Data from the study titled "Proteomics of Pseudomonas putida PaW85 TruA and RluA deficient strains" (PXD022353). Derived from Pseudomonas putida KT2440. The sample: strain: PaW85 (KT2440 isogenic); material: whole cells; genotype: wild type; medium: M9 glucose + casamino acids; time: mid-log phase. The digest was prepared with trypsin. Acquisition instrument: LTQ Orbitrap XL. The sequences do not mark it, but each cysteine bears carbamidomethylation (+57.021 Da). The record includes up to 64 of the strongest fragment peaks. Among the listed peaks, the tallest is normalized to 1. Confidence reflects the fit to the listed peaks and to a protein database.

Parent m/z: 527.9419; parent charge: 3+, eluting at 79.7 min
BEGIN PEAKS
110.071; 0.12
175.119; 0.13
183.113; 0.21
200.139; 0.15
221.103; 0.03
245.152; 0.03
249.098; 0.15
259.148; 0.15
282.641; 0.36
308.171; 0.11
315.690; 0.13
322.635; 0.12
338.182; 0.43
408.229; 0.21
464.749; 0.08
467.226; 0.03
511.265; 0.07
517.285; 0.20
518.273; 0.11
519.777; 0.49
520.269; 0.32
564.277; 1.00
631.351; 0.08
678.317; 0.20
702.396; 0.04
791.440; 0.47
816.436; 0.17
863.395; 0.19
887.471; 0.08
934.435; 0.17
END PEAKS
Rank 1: QVIGHLANANPEYR [secure]
Chemical formula: C69H108N22O21
Precursor mass error: -1.3 ppm
Share of listed intensity explained: 67%
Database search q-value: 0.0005
Source protein: ATP synthase gamma chain (atpG, Q88BX3)
Residues: 51-64
Species: Pseudomonas putida
Precursor neutral mass: 1580.804 Da
Residues the ladder does not order: Q1-L6, N8-A9
Annotation: 175.12: y1, 338.18: y2, 467.23: y3, 564.28: y4, 282.64: y4(2+), 678.32: y5, 863.40: y7, 934.44: y8, 517.29: b5-18, 518.27: b5-17, 259.15: b5-18(2+), 631.35: b6-17, 315.69: b6-18(2+), 702.40: b7-17, 816.44: b8-17, 408.23: b8-18(2+), 887.47: b9-17, 200.14: a2, 308.17: internal IGH, 110.07: H immonium